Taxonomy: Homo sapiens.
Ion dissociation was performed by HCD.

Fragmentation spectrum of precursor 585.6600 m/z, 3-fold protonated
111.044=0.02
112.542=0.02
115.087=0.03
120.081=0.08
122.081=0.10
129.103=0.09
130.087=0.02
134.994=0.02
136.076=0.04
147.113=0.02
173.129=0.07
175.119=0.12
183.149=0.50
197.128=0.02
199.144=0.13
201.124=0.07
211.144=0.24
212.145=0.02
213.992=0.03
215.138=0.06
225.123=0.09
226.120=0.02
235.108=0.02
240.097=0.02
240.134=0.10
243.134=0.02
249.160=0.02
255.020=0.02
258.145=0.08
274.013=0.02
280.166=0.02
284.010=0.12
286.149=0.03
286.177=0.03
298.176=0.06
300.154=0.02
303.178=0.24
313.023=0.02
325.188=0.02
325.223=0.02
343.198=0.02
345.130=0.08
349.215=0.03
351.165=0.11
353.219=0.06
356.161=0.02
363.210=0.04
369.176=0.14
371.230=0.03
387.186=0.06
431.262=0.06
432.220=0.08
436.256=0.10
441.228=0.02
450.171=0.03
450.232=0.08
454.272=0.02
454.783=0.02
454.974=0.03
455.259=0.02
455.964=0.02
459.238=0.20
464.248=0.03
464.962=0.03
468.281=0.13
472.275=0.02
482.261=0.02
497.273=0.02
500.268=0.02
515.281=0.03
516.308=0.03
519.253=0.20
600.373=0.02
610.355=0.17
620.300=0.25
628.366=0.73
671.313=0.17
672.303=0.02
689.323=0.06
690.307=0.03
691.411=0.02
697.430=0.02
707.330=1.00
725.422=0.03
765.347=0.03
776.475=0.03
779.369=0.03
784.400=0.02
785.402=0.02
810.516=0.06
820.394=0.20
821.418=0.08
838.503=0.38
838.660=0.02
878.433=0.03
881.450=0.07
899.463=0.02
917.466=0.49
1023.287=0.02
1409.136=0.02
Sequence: KELGSLPLPLSTSEQR, probability 0.99
Modifications: none
Formula: C76H131N21O26
Protein match: Syntaxin-12 (STX12, Q86Y82)
Residues: 82-97
Organism: Homo sapiens
Neutral mass: 1753.958 Da
What each peak is:
- y6, 707.330
- b6, 628.366
- int. LP-CO, 183.149
- y8, 917.466
- b8, 838.503
- y5, 620.300
- int. LP, 211.144
- y2, 303.178
- y4, 519.253
- y8²⁺, 459.238
- b6-H2O, 610.355
- b9²⁺, 468.281
- y1, 175.119
- b2-H2O, 240.134
- int. EL-H2O, 225.123
- y8-H2O²⁺, 450.232
- y3, 432.220
- b2, 258.145
- int. SL-CO, 173.129
- int. SL, 201.124
- int. SLP, 298.176
- y6-H2O, 689.323
- int. EL-CO, 215.138
- b3-H2O, 353.219
- int. ELGS, 387.186
- b7²⁺, 363.210
- b3, 371.230
- b7, 725.422
- b5, 515.281
- y2-NH3, 286.149
- b10-NH3²⁺, 516.308
- y6-NH3, 690.307
- y8-H2O, 899.463
- int. EL, 243.134
- b5-H2O, 497.273
- int. SLP-H2O, 280.166
- a6, 600.373
- int. LP isotope, 212.145
- int. ELG, 300.154